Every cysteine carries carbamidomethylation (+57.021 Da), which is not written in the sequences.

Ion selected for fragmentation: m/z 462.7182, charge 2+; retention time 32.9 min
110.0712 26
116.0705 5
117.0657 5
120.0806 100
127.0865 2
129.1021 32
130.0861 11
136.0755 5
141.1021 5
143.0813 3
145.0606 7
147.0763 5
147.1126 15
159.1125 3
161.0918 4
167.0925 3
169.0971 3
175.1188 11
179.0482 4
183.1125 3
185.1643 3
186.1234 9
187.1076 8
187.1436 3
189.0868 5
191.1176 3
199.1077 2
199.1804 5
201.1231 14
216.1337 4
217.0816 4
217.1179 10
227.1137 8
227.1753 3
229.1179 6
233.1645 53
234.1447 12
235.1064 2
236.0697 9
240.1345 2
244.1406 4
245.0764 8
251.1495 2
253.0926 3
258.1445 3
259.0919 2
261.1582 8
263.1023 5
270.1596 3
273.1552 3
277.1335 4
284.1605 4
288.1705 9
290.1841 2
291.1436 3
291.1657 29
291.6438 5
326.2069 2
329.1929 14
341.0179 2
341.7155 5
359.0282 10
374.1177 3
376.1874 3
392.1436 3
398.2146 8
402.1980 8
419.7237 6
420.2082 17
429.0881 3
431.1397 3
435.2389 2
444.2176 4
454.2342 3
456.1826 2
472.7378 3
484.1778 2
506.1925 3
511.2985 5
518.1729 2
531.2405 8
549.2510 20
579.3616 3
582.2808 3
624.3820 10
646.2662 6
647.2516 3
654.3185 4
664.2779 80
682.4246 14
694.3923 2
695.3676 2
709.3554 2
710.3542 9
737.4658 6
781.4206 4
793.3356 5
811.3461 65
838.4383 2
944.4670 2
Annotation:
y1 147.11
y2 234.14
y3 291.17
y4 420.21
y5 549.25
y6 664.28
y7 811.35
b2 261.16
b3 376.19
y1-H2O 129.10
y1-NH3 130.09
y2-H2O 216.13
y2-NH3 217.12
y3-H2O 273.16
y4-H2O 402.20
y5-H2O 531.24
y6-H2O 646.27
y6-NH3 647.25
y7-H2O 793.34
a2 233.16
internal GS-CO 117.07
internal GS 145.06
internal DE-CO 217.08
internal FD-CO 235.11
internal DE 245.08
internal EE 259.09
internal FD 263.10
internal DEE 374.12
internal FDE 392.14
internal DEEG 431.14
immonium F 120.08
Potential peptides:
1) LFDEEGSK 0.99
PTMs: none
Molecular formula: C40H61N9O16
Monoisotopic mass: 923.4236 Da
Precursor mass error: -1.9 ppm
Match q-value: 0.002
Protein's organism: Bos taurus
Neutral mass: 923.422 Da
Peptide ends: one end was not made by the enzyme

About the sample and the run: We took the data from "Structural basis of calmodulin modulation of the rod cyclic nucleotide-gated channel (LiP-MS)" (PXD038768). Organism(s): Bos taurus. Sample conditions: material: rod outer segment membranes. Digested with trypsin. Precursors were fragmented using HCD; instrument: Orbitrap Exploris 480.